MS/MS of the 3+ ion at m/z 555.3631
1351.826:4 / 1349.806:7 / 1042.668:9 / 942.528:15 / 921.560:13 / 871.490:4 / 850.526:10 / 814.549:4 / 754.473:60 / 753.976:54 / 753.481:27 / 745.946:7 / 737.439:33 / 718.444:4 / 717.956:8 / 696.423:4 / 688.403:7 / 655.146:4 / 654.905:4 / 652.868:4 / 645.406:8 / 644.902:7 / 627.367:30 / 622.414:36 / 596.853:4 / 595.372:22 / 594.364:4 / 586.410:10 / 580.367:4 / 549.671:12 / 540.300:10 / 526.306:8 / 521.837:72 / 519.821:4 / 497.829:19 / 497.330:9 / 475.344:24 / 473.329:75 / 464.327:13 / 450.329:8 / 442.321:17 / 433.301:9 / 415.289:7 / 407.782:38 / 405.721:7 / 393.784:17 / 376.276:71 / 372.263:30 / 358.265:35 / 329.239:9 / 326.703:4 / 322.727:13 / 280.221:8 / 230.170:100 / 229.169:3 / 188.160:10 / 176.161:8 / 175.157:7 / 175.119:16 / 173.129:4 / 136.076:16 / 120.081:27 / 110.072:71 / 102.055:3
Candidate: (+229.16)-K(+229.16)GVAIN(+0.98)FVK(+229.16)
Probability: 0.99
Modifications: a TMT 6/10/11-plex tag on the N-terminus, a TMT 6/10/11-plex tag on K1, deamidation on N6 and a TMT 6/10/11-plex tag on K9 | Elemental formula: C70[13C]12H137N14[15N]3O18 | Calculated mass: 1663.0641 Da | Error: +2.0 ppm | Explained intensity: 47% | Bond coverage: 7 of 8 | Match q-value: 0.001 | Order taken from the database: K1-G2
Matched peaks:
y1: 376.28
y2: 475.34
y3: 622.41
y4: 737.44
y5: 850.53
y6: 921.56
b2(2+): 322.73
b3(2+): 372.26
b4: 814.55
b4(2+): 407.78
b5(2+): 464.33
b6: 1042.67
b6(2+): 521.84
b7(2+): 595.37
b8(2+): 644.90
y1-H2O: 358.27
immonium F: 120.08
whole tag: 230.17
b8(2+) isotope: 645.41

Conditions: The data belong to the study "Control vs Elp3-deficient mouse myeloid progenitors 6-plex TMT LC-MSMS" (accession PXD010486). Origin (species): Mus musculus. Recorded for this sample: material: bone marrow myeloid progenitor cells (Lineage- Sca1- Kit+); genotypes mixed: control (Elp3 floxed) and Elp3-deficient (Elp3 floxed vav-iCre), 3 each. Protease used: trypsin. Instrument used: Q Exactive.